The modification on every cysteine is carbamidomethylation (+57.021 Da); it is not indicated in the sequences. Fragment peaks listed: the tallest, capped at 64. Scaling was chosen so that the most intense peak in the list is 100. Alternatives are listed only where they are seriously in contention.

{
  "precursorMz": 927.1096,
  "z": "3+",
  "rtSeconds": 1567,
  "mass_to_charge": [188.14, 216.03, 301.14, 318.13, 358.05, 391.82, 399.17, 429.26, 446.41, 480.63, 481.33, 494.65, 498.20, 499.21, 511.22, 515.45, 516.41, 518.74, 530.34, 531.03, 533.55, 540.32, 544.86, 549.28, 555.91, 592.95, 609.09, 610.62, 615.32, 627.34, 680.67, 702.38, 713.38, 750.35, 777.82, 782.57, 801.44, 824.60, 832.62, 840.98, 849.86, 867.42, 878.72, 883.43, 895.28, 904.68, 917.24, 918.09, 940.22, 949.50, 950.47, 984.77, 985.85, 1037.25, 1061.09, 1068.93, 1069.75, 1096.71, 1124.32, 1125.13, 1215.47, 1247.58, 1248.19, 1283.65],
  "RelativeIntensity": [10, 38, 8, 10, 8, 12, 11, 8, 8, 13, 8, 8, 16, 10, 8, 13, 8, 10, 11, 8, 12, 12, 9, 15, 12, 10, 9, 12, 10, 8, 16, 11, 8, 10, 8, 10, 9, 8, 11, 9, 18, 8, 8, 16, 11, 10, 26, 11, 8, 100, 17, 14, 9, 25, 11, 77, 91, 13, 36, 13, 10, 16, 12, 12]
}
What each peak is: a2 at 188.14 | b2 at 216.03 | y4-17 at 429.26 | y4 at 446.41 | b6-18 at 498.20 | y6 at 702.38 | b10 at 883.43 | y20^2 at 984.77 | b12 at 1037.25 | y22^2 at 1068.93 | y26^2 at 1247.58
Call: NTAGGDQPAAPGTVGAM[Oxidation]NAAGHDQKLGEK (0.90)
Modifications: oxidation on M17 | Elemental formula: C113H183N37O43S | Error: +2.8 ppm | Explained intensity: 24% | Backbone bonds with an ion: 8 of 28 | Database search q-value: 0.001

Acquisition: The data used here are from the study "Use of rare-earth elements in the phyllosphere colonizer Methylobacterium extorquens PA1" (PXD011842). Species sampled: Methylorubrum extorquens PA1. Sample details: strain: PA1; material: bacterial cells; setting: in planta (Arabidopsis thaliana phyllosphere). The peptides result from digestion with trypsin. These are HCD spectra acquired on Orbitrap Fusion. Fragment tolerance: 0.5 m/z.